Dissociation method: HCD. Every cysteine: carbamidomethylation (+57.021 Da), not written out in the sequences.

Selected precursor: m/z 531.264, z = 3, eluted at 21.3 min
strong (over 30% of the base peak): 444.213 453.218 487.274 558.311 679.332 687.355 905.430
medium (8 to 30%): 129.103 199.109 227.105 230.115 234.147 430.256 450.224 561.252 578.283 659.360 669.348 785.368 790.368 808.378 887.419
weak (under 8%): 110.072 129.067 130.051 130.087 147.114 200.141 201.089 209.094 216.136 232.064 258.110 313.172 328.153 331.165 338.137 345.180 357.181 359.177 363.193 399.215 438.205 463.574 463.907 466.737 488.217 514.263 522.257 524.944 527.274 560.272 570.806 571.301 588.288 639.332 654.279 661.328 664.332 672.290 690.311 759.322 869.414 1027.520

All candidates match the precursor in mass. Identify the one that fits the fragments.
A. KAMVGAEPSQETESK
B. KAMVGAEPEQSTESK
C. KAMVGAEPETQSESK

Pick C, KAMVGAEPETQSESK. Tally of matched b and y ions: 11 for A, 12 for B and 14 for C.

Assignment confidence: 99%
Fragment assignments: 129.067 (GA internal); 129.103 (y(1)-H2O); 130.087 (y(1)-NH3); 147.114 (y(1)); 199.109 (EP-CO internal); 200.141 (b(2)); 201.089 (AE internal); 209.094 (EP-H2O internal); 216.136 (y(2)-H2O); 227.105 (EP internal); 230.115 (TQ internal); 234.147 (y(2)); 258.110 (GAE internal); 313.172 (b(3)-H2O); 328.153 (PET internal); 331.165 (y(6)-H2O(2+)); 345.180 (y(3)-H2O); 357.181 (VGAE internal); 359.177 (AMVG internal); 363.193 (y(3)); 430.256 (b(4)); 444.213 (y(8)-H2O(2+)); 450.224 (y(4)); 453.218 (y(8)(2+)); 487.274 (b(5)); 558.311 (b(6)); 560.272 (y(5)-H2O); 561.252 (y(5)-NH3); 578.283 (y(5)); 659.360 (a(7)); 661.328 (y(6)-H2O); 669.348 (b(7)-H2O); 672.290 (PETQSE internal); 679.332 (y(6)); 687.355 (b(7)); 790.368 (y(7)-H2O); 808.378 (y(7)); 887.419 (y(8)-H2O); 905.430 (y(8))